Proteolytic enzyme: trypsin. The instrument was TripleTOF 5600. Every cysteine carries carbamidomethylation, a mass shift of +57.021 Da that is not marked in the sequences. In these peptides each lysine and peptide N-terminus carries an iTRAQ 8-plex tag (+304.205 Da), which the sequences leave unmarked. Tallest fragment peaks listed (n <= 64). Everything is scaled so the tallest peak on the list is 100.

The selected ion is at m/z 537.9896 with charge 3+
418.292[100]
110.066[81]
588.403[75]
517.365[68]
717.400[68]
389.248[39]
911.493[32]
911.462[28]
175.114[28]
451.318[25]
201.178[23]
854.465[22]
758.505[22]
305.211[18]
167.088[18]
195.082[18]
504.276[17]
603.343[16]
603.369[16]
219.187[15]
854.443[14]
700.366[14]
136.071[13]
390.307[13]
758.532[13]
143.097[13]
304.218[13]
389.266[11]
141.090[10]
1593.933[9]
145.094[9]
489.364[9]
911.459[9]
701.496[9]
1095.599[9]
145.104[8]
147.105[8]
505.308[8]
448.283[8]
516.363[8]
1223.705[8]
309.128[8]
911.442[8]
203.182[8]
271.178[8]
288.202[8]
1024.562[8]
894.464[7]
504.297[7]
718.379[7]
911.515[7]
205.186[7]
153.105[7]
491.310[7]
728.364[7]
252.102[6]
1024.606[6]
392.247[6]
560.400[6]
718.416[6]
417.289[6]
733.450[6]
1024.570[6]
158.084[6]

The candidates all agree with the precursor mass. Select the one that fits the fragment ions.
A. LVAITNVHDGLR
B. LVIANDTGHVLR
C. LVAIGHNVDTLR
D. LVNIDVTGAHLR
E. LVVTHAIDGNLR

(C)

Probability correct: 0.99
Fragment ions: 288.202 -> y2 | 389.248 -> y3 | 504.276 -> y4 | 603.343 -> y5 | 717.400 -> y6 | 854.443 -> y7 | 911.462 -> y8 | 1024.562 -> y9 | 1095.599 -> y10 | 418.292 -> b1 | 517.365 -> b2 | 588.403 -> b3 | 701.496 -> b4 | 758.505 -> b5 | 448.283 -> b6^2 | 505.308 -> b7^2 | 1223.705 -> b9 | 271.178 -> y2-17 | 700.366 -> y6-17 | 390.307 -> a1 | 489.364 -> a2 | 560.400 -> a3 | 309.128 -> internal GHN | 305.211 -> tag ion